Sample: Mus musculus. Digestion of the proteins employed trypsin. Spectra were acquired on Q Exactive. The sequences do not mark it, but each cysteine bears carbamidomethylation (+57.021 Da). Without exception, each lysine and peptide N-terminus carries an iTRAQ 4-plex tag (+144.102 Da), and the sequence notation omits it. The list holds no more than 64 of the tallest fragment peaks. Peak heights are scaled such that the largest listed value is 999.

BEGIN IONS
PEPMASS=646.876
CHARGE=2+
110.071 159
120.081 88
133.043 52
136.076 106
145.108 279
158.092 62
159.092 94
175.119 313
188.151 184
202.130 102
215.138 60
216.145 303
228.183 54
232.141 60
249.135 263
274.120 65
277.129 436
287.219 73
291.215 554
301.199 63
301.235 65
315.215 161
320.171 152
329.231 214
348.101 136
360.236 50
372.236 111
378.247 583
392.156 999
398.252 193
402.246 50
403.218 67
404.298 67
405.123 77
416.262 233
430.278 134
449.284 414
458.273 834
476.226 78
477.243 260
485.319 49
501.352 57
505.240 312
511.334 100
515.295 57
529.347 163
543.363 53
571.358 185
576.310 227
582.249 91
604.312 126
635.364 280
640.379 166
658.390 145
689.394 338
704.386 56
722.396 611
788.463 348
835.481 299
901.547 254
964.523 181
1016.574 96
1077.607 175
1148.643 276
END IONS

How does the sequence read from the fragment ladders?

The precursor appears at m/z 646.876 with charge 2+; its neutral mass is 1291.737 Da.

y ladder from the C-terminus, baseline water + proton = 19.018:
y1 291.215: +272.197 = K(+144.10)
y2 378.247: +87.032 = S
y3 449.284: +71.037 = A
y4 635.364: +186.080 = W
y5 722.396: +87.032 = S
y6 835.481: +113.085 = L/I
y7 964.523: +129.042 = E
y8 1077.607: +113.084 = L/I
From: last y ion; to: whole peptide (MH+); difference: 215.14 = A with the terminal +144.10

Reading the b ions from the N-terminus, with a proton (1.007) as the start:
b1 216.145: +215.138 = A with the terminal +144.10
b2 329.231: +113.086 = L/I
b3 458.273: +129.042 = E
b4 571.358: +113.085 = L/I
b5 658.390: +87.032 = S

Matched to ALEISWASK, 1291.738 Da calc. Telling L from I takes more than these masses.

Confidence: near certain
Fragment annotation: {"tag ion": 145.11, "immonium W": 159.09, "a1": 188.15, "b1": 216.15, "internal-SW": 274.12, "y1": 291.22, "a2": 301.24, "b2": 329.23, "y2-18": 360.24, "y2": 378.25, "a3": 430.28, "y3": 449.28, "b3": 458.27, "a4": 543.36, "b4": 571.36, "y4": 635.36, "b5-18": 640.38, "b5": 658.39, "y5-18": 704.39, "y5": 722.40, "y6": 835.48, "y7": 964.52, "y8": 1077.61}